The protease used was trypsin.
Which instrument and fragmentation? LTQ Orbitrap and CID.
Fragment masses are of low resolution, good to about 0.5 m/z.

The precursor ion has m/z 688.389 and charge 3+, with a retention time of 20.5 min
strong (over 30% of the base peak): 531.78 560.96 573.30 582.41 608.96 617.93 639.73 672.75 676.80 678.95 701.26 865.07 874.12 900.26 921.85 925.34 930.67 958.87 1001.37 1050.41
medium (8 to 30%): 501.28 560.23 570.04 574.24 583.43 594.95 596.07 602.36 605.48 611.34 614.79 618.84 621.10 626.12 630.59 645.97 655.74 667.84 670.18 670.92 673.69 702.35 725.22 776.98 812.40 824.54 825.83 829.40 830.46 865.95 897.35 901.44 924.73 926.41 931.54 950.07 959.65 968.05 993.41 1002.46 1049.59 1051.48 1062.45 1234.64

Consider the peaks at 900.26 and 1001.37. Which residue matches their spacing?
The spacing comes out at 101.11. That corresponds to threonine (T), residue mass 101.05.

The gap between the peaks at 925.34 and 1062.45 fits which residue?
The spacing comes out at 137.11. That corresponds to histidine (H), residue mass 137.06.

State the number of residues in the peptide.
It has 20 residues.

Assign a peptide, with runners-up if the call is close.
AANRVNVSIHTAKPGMVIGK [99%]

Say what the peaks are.
501.28 y10^2; 531.78 b10^2; 570.04 y11^2; 582.41 b11^2; 617.93 b12^2; 626.12 b6 or y12^2; 639.73 b19^3; 670.18 y13^2; 701.26 y7; 702.35 y7 isotope; 725.22 b7; 812.40 b8 or y8-17; 824.54 b16^2; 825.83 y16^2; 829.40 y8; 830.46 y8 isotope; 874.12 b17^2; 900.26 y9; 901.44 y9 isotope; 925.34 b9; 926.41 b9 isotope; 930.67 b18^2; 958.87 b19^2; 1001.37 y10; 1002.46 y10 isotope; 1062.45 b10; 1234.64 b12

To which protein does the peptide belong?
Small ribosomal subunit protein uS3 (rpsC, A0A2T5IP89), residues 59 to 78.